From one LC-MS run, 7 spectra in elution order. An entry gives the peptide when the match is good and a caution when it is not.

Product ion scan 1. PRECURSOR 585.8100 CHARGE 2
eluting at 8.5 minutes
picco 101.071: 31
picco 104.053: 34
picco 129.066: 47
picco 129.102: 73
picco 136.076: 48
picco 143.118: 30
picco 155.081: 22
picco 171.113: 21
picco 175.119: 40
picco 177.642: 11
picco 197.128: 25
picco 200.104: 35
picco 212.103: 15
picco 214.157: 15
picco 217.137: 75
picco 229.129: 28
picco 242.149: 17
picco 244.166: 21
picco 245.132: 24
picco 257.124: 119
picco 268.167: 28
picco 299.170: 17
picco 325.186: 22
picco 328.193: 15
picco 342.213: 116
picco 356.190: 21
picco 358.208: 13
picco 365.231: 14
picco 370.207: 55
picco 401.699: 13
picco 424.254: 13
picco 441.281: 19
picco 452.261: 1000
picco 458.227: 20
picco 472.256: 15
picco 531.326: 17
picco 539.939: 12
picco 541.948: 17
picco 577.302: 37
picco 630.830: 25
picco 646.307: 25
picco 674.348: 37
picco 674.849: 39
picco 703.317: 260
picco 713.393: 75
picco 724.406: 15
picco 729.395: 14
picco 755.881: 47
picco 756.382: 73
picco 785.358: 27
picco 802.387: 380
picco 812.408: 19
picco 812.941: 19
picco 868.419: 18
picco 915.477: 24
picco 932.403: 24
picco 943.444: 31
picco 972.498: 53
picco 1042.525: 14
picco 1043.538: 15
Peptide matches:
1. KVDDPAAEVAR, highly likely
Calculated monoisotopic mass: 1169.6041 Da | Species: Eubacterium maltosivorans | Residues whose order the peaks leave open: P5-A10
Labelled peaks: y1 (175.12); y2-NH3 (229.13); b3-H2O (325.19); y3-NH3 (328.19); b4 (458.23); prec-NH3^2 (577.30); y7 (713.39); y9 (943.44); y10 (1042.53)

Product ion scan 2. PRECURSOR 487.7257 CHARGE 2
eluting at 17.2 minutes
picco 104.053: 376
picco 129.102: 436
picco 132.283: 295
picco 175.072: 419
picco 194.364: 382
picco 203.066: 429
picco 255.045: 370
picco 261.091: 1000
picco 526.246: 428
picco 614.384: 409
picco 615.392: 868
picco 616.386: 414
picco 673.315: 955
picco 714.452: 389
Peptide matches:
1. DSVFSYEK, highly likely
Calculated monoisotopic mass: 973.4393 Da | Species: Eubacterium maltosivorans | Residues whose order the peaks leave open: D1-S2, S5-K8
Labelled peaks: y1-H2O (129.10); a2 (175.07); b2 (203.07); y4 (526.25); y5 (673.32)

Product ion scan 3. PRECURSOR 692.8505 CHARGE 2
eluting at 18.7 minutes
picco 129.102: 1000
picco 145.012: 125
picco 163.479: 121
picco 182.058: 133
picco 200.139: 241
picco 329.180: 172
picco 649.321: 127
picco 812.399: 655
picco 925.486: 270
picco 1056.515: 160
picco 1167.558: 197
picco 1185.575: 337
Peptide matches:
1. AKEMLYACTNIK, highly likely
Calculated monoisotopic mass: 1383.6890 Da | Species: Eubacterium maltosivorans | Residues whose order the peaks leave open: A1-K2, A7-K12
Labelled peaks: y1-H2O (129.10); b2 (200.14); b3 (329.18); y6 (649.32); y7 (812.40); y8 (925.49); y9 (1056.52); y10-H2O (1167.56); y10 (1185.58)

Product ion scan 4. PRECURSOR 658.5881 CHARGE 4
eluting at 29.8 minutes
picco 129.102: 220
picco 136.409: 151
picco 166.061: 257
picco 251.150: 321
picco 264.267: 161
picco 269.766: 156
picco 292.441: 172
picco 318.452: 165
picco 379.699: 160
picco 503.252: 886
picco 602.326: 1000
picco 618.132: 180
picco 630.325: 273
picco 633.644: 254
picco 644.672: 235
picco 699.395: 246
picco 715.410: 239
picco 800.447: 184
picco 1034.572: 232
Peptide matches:
1. IHIEEDAGKLLHESADGTLVDVNR, about even
Labelled peaks: b2 (251.15); y4 (503.25); y5 (602.33); y6 (715.41)

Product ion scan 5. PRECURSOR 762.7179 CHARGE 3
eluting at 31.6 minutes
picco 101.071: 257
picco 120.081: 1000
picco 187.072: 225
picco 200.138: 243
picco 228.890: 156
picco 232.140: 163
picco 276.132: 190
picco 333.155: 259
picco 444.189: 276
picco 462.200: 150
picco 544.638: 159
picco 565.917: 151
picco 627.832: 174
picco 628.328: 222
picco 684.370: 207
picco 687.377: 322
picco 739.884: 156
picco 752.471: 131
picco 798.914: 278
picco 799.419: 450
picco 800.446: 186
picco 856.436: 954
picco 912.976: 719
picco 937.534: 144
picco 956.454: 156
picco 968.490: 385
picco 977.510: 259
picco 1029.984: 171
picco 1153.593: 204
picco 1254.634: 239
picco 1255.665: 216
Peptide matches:
1. EGFQIDTQLTTDHLQEVVGR, almost certain
Calculated monoisotopic mass: 2285.1288 Da | Species: Eubacterium maltosivorans | Residues whose order the peaks leave open: E1-G2, F3-Q4, T7-Q8, T11-D12, H13-L14, Q15-V18, G19-R20
Labelled peaks: Imm-Q (101.07); Imm-F (120.08); b2 (187.07); y2 (232.14); internal FQ (276.13); internal GFQ (333.16); b4-H2O (444.19); b4 (462.20); y11^2 (627.83); y11^2+i (628.33); y12^2 (684.37); y6 (687.38); y13-NH3^2 (739.88); y14^2 (798.91); y14^2+i (799.42); y15^2 (856.44); y16^2 (912.98); y8 (937.53); y17-NH3^2 (968.49); y10 (1153.59); y11 (1254.63)

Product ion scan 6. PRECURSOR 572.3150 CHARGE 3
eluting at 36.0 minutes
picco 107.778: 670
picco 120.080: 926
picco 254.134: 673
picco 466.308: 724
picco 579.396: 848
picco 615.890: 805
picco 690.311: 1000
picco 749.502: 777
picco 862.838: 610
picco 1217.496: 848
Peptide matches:
1. RIPVIIGFEGWDAGGK, highly likely
Calculated monoisotopic mass: 1713.9202 Da | Species: Eubacterium maltosivorans | Residues whose order the peaks leave open: R1-V4, I6-G7, F8-E9, G10-K16
Labelled peaks: Imm-F (120.08); b4 (466.31); b5 (579.40); y7 (690.31); b7 (749.50)

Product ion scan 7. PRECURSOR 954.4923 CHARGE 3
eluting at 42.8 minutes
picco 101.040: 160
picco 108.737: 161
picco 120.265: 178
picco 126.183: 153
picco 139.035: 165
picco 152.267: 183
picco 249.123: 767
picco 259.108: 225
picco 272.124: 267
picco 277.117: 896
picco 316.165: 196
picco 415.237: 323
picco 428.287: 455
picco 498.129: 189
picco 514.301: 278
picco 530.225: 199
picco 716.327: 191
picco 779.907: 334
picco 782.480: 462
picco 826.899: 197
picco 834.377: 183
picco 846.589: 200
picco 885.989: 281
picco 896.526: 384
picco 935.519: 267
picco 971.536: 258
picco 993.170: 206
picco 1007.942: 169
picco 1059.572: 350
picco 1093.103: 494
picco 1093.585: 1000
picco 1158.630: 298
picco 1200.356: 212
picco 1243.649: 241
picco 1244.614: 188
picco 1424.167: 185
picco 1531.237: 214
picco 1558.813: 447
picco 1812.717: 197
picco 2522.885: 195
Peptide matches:
1. EFVGDEPFAVVLGDDIVYNPEKPALK, highly likely
Calculated monoisotopic mass: 2860.4535 Da | Species: Eubacterium maltosivorans | Residues whose order the peaks leave open: E1-F2, G4-E6, P7-A9, V11-L12, G13-V17, P20-K22, P23-K26
Labelled peaks: a2 (249.12); b2-H2O (259.11); internal VGD (272.12); b2 (277.12); internal PFA (316.17); internal PFAV (415.24); y4 (428.29); internal PFAVV (514.30); b5-H2O (530.23); y14^2 (779.91); y7 (782.48); y16^2 (885.99); y8 (896.53); y17^2 (935.52); y9 (1059.57); y20^2 (1093.10); y23^2 (1243.65); y14 (1558.81)

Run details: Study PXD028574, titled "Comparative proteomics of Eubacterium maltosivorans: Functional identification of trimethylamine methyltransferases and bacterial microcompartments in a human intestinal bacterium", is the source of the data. Organism of origin: Eubacterium maltosivorans. Cell pellets were sonicated, reduced (DTT), denatured (urea), alkylated (acrylamide), cleaned up by PAC on speedbeads, trypsin-digested overnight; peptides analysed by nanoLC-MS/MS on an Orbitrap Exploris 480. The sample: material: cells; medium: basal medium with 2.5 g/L peptone and 2.5 g/L yeast extract; time: late exponential phase. Peptides were produced with trypsin as the protease. Which instrument and fragmentation? Orbitrap Exploris 480 and HCD.